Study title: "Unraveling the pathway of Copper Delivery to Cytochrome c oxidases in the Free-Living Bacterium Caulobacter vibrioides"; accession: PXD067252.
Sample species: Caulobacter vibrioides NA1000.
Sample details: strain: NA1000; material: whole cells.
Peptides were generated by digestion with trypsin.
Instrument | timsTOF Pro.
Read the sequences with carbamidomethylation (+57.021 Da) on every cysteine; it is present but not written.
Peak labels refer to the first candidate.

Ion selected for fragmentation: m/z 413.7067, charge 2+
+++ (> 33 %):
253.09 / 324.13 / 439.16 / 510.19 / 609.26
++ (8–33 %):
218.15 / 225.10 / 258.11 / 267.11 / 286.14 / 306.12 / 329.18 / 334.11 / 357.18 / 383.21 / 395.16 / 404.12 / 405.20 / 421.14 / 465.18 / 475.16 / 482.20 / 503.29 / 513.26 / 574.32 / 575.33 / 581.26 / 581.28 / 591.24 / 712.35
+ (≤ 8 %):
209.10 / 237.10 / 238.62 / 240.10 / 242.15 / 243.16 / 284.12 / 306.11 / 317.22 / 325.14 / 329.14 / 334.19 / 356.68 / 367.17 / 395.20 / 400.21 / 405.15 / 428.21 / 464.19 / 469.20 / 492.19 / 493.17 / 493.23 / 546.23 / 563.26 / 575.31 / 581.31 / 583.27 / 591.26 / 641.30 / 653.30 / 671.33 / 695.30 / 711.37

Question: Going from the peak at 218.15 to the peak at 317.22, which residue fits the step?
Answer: Peak-to-peak difference 99.07; matches valine (V), residue mass 99.07.

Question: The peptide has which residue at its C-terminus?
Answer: K, that is, lysine.

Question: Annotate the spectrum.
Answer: internal-HA (209.10) | y(2) (218.15) | a(2) (225.10) | internal-AVA (242.15) | b(2) (253.09) | internal-ADA (258.11) | internal-DAV (286.14) | b(3)-18 (306.12) | y(3) (317.22) | b(3) (324.13) | internal-ADAV (357.18) | internal-HADA (395.16) | precursor-17^2 (405.20) | b(4)-18 (421.14) | b(4) (439.16) | a(5) (482.20) | b(5)-18 (492.19) | y(5) (503.29) | b(5) (510.19) | y(6) (574.32) | b(6)-18 (591.26) | b(6) (609.26) | y(7) (711.37)

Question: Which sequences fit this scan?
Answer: DHADAVAK
Conf.: 99%